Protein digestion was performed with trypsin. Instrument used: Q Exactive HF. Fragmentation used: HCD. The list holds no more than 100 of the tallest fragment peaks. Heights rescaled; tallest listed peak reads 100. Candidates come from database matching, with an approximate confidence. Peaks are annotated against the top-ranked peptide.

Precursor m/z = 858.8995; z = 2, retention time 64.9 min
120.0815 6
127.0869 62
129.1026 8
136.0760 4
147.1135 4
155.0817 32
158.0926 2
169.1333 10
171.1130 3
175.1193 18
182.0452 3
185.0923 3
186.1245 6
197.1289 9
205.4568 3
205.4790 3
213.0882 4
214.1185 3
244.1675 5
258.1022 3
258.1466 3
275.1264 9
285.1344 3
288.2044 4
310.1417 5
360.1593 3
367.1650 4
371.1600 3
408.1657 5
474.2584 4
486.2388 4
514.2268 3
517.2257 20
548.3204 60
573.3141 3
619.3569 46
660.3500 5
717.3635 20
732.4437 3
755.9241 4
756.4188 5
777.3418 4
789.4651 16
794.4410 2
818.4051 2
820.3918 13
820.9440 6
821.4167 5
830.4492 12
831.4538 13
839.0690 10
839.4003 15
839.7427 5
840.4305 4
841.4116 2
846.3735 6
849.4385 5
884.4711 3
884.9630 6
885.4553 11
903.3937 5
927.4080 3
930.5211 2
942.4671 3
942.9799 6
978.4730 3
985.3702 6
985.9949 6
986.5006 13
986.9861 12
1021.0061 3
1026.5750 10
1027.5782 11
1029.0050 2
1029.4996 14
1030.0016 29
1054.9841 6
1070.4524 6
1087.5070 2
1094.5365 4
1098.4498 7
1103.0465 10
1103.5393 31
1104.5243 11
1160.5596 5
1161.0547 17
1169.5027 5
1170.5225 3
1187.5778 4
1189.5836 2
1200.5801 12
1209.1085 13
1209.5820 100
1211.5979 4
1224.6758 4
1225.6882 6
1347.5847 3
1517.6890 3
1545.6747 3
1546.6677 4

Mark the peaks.
| m/z | ion |
|---|---|
| 175.1193 | y1 |
| 288.2044 | y2 |
| 548.3204 | y4 |
| 619.3569 | y5 |
| 732.4437 | y6 |
| 789.4651 | y7 |
| 1103.5393 | y9 |
| 1200.5801 | y10 |
| 275.1264 | b2 |
| 517.2257 | b4 |
| 777.3418 | b6 |
| 985.3702 | b8 |
| 1098.4498 | b9 |
| 158.0926 | y1-NH3 |
| 371.1600 | b3-H2O |
| 1070.4524 | a9 |
| 136.0760 | Imm-Y |

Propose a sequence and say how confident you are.
HHNQPYC[+47.9847]GIAPYIR (90%)

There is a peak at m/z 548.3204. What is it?
That peak, m/z 548.3204, is y4: the last 4 residues (PYIR), charge 1+.

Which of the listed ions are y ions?
y1, y2, y4, y5, y6, y7, y9 and y10.

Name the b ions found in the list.
b2, b4, b6, b8 and b9.

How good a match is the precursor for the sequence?
Computed m/z 858.8992, giving +0.4 ppm error.